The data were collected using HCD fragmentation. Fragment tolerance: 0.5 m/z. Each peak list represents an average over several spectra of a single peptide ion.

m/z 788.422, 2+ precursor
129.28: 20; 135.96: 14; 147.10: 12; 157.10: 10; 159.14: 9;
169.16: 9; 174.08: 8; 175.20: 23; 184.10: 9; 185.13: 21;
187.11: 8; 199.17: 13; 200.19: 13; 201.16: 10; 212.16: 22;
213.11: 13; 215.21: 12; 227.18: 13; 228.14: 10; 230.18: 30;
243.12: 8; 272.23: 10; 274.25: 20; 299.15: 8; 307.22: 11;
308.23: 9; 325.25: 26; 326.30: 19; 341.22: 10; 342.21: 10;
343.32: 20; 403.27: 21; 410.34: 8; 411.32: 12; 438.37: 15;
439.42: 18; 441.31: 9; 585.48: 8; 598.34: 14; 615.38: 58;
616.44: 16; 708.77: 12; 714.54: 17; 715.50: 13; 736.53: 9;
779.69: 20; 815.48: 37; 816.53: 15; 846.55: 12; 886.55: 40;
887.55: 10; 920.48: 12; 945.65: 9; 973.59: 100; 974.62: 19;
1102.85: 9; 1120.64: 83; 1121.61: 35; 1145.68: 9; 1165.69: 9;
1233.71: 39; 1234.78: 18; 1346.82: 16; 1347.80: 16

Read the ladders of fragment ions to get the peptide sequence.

The precursor m/z of 788.422 at charge 2+ translates to a neutral mass of 1574.829 Da.

y ladder, read from the C-terminal end, beginning with water plus a proton (19.018):
y1 175.20: +156.18 = R
y2 274.25: +99.05 = V
y3 403.27: +129.02 = E
y5 615.38: +212.11 = a gap that may be D + P, or L/I + V (this step gives no order)
y6 714.54: +99.16 = V
y7 815.48: +100.94 = T
y8 886.55: +71.07 = A
y9 973.59: +87.04 = S
y10 1120.64: +147.05 = F
y11 1233.71: +113.07 = L/I
y12 1346.82: +113.11 = L/I
Remainder from the last y ion to MH+: 229.02 = a gap that may be D + N, or K/Q + T (this step gives no order)

From a start of one proton (1.007), the b ions read from the N-terminal end:
b2 230.18: +229.17 = a gap that may be D + N, or K/Q + T (this step gives no order)
b3 343.32: +113.14 = L/I

The steps fix <gap 229.17>LLFSATV<gap 212.11>EVR, where a mass stands for residues that they leave open. L = Leu or Ile.

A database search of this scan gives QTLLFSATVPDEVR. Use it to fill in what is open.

The gap of 229.17 is QT, calculated 229.106.
The gap of 212.11 is PD, calculated 212.080.
Peptide mass: 1574.830 Da (calculated).

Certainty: confident
Identified fragments: [(175.20, "y1"), (274.25, "y2"), (403.27, "y3"), (615.38, "y5"), (714.54, "y6"), (815.48, "y7"), (886.55, "y8"), (973.59, "y9"), (1120.64, "y10"), (1233.71, "y11"), (1346.82, "y12"), (230.18, "b2"), (343.32, "b3"), (157.10, "y1-H2O"), (598.34, "y5-NH3"), (212.16, "b2-H2O"), (325.25, "b3-H2O"), (438.37, "b4-H2O"), (439.42, "b4-NH3"), (585.48, "b5-H2O"), (1145.68, "a11"), (779.69, "precursor-H2O(2+)"), (616.44, "y5 isotope"), (816.53, "y7 isotope"), (887.55, "y8 isotope"), (974.62, "y9 isotope"), (1121.61, "y10 isotope"), (1234.78, "y11 isotope"), (1347.80, "y12 isotope")]